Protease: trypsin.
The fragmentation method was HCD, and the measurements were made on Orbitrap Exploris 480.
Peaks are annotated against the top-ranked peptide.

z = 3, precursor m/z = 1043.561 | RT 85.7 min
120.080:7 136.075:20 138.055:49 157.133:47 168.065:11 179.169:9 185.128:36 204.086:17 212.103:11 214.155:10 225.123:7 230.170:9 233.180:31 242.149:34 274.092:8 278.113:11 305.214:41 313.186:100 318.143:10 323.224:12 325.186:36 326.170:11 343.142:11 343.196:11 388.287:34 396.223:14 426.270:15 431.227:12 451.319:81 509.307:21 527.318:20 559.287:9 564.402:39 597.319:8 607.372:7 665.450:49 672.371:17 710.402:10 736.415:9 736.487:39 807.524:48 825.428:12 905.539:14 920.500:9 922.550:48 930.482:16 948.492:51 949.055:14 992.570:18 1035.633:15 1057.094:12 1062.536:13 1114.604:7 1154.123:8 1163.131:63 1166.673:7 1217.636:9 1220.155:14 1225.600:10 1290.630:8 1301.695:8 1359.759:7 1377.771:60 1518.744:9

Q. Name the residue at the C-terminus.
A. Lysine, i.e. K.

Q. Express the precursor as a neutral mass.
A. 3127.661 Da; that is (m/z − 1.00728) times 3.

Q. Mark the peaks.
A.
| m/z | ion |
|---|---|
| 313.186 | b3 |
| 451.319 | y1 |
| 1163.131 | y16(2+) |
| 1377.771 | y10 |
| 948.492 | internal PDESSK[+304.2071] |
| 665.450 | y3 |
| 922.550 | y6 |
| 807.524 | y5 |
| 157.133 | a2 |
| 305.214 | whole tag |
| 564.402 | y2 |
| 736.487 | y4 |
| 185.128 | b2 |
| 325.186 | internal QLT-H2O |
| 242.149 | internal IQ |
| 509.307 | b5-H2O |
| 527.318 | b5 |
| 136.075 | imm(Y) |
| 992.570 | y13(2+) |
| 672.371 | b6-H2O |
| 426.270 | b4 |
| 1035.633 | y7 |
| 1220.155 | y17(2+) |
| 905.539 | y11(2+) |
| 949.055 | y12(2+) |
| 1057.094 | y14(2+) |
| 212.103 | internal NP |
| 343.196 | internal QLT |
| 343.142 | internal PNM |
| 278.113 | internal YN |
| 214.155 | internal IQ-CO |
| 736.415 | internal ESSK[+304.2071] |
| 1154.123 | y16-H2O(2+) |
| 1301.695 | y18(2+) |
| 607.372 | internal SSK[+304.2071] |
| 1166.673 | y8 |
| 1359.759 | y10-H2O |
| 1114.604 | y15(2+) |

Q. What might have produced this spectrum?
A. {"AIQLTYNPDESSK[+304.2071]PNMIDAATLK[+304.2071]": "99%"}

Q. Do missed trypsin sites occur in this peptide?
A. No missed sites.